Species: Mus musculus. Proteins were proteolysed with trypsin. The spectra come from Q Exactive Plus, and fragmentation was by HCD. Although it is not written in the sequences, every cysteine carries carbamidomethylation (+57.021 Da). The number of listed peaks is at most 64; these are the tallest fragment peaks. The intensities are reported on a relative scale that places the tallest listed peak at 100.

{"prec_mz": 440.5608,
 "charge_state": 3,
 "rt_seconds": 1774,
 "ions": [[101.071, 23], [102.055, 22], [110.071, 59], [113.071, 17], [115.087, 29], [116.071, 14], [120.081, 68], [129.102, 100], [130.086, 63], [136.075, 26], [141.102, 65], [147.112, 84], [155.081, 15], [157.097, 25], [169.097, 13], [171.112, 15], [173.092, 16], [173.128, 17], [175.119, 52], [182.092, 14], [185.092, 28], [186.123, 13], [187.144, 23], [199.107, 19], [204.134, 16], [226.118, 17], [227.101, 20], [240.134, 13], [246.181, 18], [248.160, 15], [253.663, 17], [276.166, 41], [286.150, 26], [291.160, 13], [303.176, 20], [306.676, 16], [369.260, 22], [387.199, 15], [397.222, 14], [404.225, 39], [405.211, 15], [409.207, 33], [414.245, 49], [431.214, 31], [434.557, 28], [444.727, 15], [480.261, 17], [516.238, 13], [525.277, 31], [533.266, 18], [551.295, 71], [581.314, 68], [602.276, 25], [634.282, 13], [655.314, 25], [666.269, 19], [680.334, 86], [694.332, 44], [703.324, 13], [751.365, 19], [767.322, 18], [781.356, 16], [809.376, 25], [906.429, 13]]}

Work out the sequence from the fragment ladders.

In neutral form, the 3+ precursor at m/z 440.5608 has a mass of 1318.661 Da.

y ions, from the C-terminus, starting at water plus a proton (19.018):
y1 175.119: +156.101 = R
y2 276.166: +101.047 = T
y3 404.225: +128.059 = Q
y4 551.295: +147.070 = F
y5 680.334: +129.039 = E
y6 809.376: +129.042 = E
y7 906.429: +97.053 = P
Gap from the last y ion to MH+: 413.24 = a stretch that the mass alone does not identify

The b series goes from the N-terminus, and its starting value is a proton (1.007):
b2 286.150: +285.143 = a mass that would fit E + R, or V + W
b3 414.245: +128.095 = K

That gives {285.143}KPEEFQTR; these steps do not settle the rest.

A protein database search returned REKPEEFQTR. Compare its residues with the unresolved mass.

RE weighs 285.144, for the gap of 285.143.
Total: 1318.663 Da calculated, 1318.661 Da from the precursor.

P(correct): 99%
Marked peaks:
m/z 175.119: y1
m/z 276.166: y2
m/z 404.225: y3
m/z 551.295: y4
m/z 680.334: y5
m/z 809.376: y6
m/z 906.429: y7
m/z 286.150: b2
m/z 414.245: b3
m/z 387.199: y3-17
m/z 397.222: b3-17
m/z 751.365: b6-18
m/z 434.557: p-18(3+)
m/z 101.071: Q immonium
m/z 102.055: E immonium
m/z 120.081: F immonium